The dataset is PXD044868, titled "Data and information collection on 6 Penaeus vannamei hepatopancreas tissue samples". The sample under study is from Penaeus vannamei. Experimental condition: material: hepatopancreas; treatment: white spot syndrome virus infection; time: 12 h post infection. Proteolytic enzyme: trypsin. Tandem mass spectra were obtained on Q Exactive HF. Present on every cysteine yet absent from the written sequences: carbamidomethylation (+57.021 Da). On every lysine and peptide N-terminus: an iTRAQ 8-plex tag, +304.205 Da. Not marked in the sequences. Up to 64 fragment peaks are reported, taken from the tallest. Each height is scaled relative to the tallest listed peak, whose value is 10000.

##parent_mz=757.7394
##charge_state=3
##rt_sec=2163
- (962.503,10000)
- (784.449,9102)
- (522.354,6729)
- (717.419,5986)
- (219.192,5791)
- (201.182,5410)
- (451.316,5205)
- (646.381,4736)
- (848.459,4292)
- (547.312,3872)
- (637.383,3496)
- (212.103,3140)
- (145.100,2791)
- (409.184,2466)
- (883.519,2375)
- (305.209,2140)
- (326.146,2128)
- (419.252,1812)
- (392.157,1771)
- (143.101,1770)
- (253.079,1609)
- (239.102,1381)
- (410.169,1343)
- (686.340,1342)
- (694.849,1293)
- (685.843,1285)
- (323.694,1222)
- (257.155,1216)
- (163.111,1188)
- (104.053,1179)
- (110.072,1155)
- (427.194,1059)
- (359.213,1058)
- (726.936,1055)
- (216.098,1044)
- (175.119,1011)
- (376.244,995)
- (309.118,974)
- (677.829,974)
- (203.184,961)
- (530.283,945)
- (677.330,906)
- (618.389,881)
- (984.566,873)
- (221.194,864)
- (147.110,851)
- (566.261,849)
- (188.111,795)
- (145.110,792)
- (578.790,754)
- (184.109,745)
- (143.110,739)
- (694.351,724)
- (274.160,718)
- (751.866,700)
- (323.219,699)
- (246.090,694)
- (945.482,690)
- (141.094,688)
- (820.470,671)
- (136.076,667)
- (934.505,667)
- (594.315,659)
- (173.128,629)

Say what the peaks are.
{"y1": 451.316, "y2": 522.354, "y3": 637.383, "y4": 784.449, "y5": 883.519, "y6": 984.566, "b1": 419.252, "b2": 547.312, "b3": 646.381, "b4": 717.419, "b5": 848.459, "b6": 962.503, "b2-NH3": 530.283, "b6-NH3": 945.482, "a3": 618.389, "a6": 934.505, "int(NP-CO)": 184.109, "int(NP)": 212.103, "int(NT)": 216.098, "int(MN)": 246.090, "int(NPN)": 326.146, "int(PNNT)": 427.194, "imm M": 104.053}

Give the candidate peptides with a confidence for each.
{"NQVAMNPNNTVFDAK": 0.99}

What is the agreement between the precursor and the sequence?
Theory gives m/z 757.7386; the error is then +1.1 ppm.